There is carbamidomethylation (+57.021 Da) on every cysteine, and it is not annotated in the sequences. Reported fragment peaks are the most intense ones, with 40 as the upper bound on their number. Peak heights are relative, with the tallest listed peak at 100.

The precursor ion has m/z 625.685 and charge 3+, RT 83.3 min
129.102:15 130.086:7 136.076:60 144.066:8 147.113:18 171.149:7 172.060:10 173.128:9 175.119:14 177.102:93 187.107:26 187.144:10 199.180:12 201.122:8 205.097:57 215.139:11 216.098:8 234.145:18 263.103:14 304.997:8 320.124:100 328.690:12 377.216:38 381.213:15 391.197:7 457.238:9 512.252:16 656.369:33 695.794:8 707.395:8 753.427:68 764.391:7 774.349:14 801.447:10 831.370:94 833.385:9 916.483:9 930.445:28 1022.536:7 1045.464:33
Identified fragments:
| m/z | ion |
|---|---|
| 136.076 | Y immonium |
| 175.119 | y1 |
| 187.144 | a2 |
| 215.139 | b2 |
| 328.690 | y6^2 |
| 377.216 | y7^2 |
| 457.238 | b4 |
| 656.369 | y6 |
| 753.427 | y7 |
| 916.483 | y8 |
Candidate: ITNQILYLYPPVEGVR 90%
Mods: none | Explained intensity: 28% | Cleavages seen: 6 of 15 | Precursor neutral mass: 1874.033 Da

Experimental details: Protease used: trypsin. Instrument used: Q Exactive HF-X. Fragmentation used: HCD.